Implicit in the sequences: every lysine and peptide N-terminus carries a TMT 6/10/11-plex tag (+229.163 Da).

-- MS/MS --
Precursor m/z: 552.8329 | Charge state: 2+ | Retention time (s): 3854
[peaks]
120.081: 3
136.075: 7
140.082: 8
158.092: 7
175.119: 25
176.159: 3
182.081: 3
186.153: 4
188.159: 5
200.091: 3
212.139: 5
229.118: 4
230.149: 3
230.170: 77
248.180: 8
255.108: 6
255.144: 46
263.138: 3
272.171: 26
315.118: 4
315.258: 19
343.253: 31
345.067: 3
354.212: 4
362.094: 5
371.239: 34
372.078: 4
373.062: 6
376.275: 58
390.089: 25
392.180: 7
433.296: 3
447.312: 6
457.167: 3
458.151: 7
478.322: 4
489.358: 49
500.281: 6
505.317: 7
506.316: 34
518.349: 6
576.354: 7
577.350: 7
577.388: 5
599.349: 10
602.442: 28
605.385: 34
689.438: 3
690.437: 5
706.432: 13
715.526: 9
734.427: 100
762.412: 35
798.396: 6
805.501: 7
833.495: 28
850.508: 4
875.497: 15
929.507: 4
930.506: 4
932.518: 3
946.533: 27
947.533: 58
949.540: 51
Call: LYVEVPR (confident, 99%)
Modified residues: only the fixed ones; Chemical formula: C49[13C]4H86N11[15N]O13; Explained intensity: 55%; Taxon: Drosophila melanogaster; Observed mass: 1103.651 Da; Order not fixed by the main ion series: none
Fragment matches: 136.08 immonium Y; 158.09 y(1)-NH3; 175.12 y(1); 229.12 int VE; 230.17 intact tag; 255.14 y(2)-NH3; 263.14 int YV; 272.17 y(2); 315.26 a(1); 343.25 b(1); 354.21 y(3)-NH3; 371.24 y(3); 392.18 int YVE; 478.32 a(2); 500.28 y(4); 506.32 b(2); 577.39 a(3); 599.35 y(5); 605.39 b(3); 706.43 a(4); 734.43 b(4); 762.41 y(6); 805.50 a(5); 833.50 b(5)

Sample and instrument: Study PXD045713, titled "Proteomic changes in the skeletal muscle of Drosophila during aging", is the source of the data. The sample under study is from Drosophila melanogaster. The peptides result from digestion with trypsin. Mass spectrometer: Orbitrap Fusion. Fragmentation method: HCD.